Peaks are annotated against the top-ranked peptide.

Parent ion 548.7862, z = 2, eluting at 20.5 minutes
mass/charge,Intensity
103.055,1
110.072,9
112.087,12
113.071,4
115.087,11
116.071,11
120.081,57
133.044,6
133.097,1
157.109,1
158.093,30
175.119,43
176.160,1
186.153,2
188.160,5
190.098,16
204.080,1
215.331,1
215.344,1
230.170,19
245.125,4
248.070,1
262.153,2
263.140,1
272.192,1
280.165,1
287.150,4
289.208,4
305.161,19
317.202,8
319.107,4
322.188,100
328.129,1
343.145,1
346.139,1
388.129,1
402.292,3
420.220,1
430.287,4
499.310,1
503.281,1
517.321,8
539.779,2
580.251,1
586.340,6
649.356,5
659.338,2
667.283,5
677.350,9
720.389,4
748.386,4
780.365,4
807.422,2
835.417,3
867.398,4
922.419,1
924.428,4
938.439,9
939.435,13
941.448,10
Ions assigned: 112.09 -> imm. R-NH3, 133.04 -> imm. C(cam), 157.11 -> y1-H2O, 158.09 -> y1-NH3, 175.12 -> y1, 230.17 -> tag ion, 245.13 -> y2-NH3, 262.15 -> y2, 289.21 -> a1, 317.20 -> b1, 319.11 -> int SC[Carbamidomethyl]A, 402.29 -> a2, 420.22 -> y4, 430.29 -> b2, 499.31 -> b3-H2O, 517.32 -> b3, 539.78 -> precursor-H2O^2, 580.25 -> y5, 649.36 -> a4, 659.34 -> b4-H2O, 667.28 -> y6, 677.35 -> b4, 720.39 -> a5, 748.39 -> b5, 780.37 -> y7, 807.42 -> a6, 835.42 -> b6
Suggested sequence: [TMT6plex]-SLSC[Carbamidomethyl]ASSR 99%
Elemental formula: C40[13C]4H78N13[15N]O16S | Precursor mass error: +3.0 ppm | Cleavages seen: 7 of 7 | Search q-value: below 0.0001 | Precursor neutral mass: 1095.558 Da | Stretches of unproven order: none

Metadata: The sample derives from Mus musculus. Enzyme used for proteolysis: trypsin. The mass spectrometer used for acquisition was Q Exactive HF.